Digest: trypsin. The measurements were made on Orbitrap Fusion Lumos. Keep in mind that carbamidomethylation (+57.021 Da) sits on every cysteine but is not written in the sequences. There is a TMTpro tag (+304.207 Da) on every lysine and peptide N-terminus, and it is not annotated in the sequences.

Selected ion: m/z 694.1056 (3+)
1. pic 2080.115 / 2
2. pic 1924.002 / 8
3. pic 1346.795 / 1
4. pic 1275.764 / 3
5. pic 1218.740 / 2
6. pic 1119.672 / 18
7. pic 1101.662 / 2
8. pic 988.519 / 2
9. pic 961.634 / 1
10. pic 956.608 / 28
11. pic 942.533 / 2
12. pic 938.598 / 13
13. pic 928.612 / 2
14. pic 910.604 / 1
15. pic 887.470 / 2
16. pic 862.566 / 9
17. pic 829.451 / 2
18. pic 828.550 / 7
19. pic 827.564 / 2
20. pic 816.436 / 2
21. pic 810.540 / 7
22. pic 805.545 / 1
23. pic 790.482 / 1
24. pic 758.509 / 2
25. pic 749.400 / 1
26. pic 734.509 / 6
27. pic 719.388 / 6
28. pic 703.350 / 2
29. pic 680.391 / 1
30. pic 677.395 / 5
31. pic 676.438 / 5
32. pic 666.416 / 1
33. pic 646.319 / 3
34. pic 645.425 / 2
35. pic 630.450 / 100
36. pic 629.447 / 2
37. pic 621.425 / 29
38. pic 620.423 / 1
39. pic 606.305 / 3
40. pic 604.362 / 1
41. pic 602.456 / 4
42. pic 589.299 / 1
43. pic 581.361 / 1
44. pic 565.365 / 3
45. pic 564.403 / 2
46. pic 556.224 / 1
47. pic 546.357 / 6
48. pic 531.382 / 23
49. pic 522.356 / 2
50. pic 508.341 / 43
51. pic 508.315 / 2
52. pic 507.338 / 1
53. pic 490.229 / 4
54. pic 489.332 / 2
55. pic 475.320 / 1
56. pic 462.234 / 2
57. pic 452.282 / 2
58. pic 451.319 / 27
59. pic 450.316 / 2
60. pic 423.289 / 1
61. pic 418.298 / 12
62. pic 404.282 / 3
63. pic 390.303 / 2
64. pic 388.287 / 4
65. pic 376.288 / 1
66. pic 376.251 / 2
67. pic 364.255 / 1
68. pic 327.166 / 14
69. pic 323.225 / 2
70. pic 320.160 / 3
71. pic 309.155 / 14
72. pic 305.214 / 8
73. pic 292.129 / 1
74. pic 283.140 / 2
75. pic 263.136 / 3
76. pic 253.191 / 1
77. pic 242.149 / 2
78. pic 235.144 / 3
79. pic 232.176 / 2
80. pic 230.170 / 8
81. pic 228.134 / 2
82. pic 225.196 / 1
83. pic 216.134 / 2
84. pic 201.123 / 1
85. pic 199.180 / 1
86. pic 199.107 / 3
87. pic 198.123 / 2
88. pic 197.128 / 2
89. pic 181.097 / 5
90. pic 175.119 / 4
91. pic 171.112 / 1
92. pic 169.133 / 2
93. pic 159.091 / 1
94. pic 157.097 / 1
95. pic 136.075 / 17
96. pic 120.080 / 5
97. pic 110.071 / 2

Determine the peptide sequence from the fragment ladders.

The 3+ precursor at m/z 694.1056 corresponds to a neutral mass of 2079.295 Da.

y series (read from the C-terminus; start 19.018, water plus a proton):
y1 451.319: +432.301 = K(+304.21)
y2 508.341: +57.022 = G
y3 621.425: +113.084 = L/I
y4 734.509: +113.084 = L/I
y5 805.545: +71.036 = A
y6 862.566: +57.021 = G
y7 961.634: +99.068 = V
From the end of the y ladder to the whole peptide (MH+): 1118.67 = a gap, left open

b series, reading in from the N-terminus, initial value a proton (1.007):
b1 418.298: +417.291 = L/I with the terminal +304.21
b2 531.382: +113.084 = L/I
b3 630.450: +99.068 = V
b5 828.550: +198.100 = a gap that could be P + T
b6 956.608: +128.058 = Q
b7 1119.672: +163.064 = Y
b8 1218.740: +99.068 = V
b9 1275.764: +57.024 = G
b10 1346.795: +71.031 = A

Sequence with mass gaps: LLV(198.100 Da)QYVGALLGK. Any L could be I.

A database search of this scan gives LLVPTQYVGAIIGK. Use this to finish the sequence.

PT weighs 198.100, for the gap of 198.100.
Its calculated mass is 2079.295 Da, and the precursor gives 2079.295.

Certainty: 0.99
Assignments: y1 at 451.319; y2 at 508.341; y3 at 621.425; y4 at 734.509; y5 at 805.545; y6 at 862.566; y7 at 961.634; b1 at 418.298; b2 at 531.382; b3 at 630.450; b5 at 828.550; b6 at 956.608; b7 at 1119.672; b8 at 1218.740; b9 at 1275.764; b10 at 1346.795; b5-H2O at 810.540; b6-H2O at 938.598; b7-H2O at 1101.662; a1 at 390.303; a3 at 602.456; a6 at 928.612; VG internal at 157.097; VP-CO internal at 169.133; IG internal at 171.112; PT-H2O internal at 181.097; VP internal at 197.128; PT internal at 199.107; VGA internal at 228.134; YV-CO internal at 235.144; GAI internal at 242.149; YV internal at 263.136; QY internal at 292.129; PTQ-H2O internal at 309.155; YVG internal at 320.160; PTQ internal at 327.166; PTQY internal at 490.229; PTQYV internal at 589.299; PTQYVG internal at 646.319; imm(Y) at 136.075; intact tag at 305.214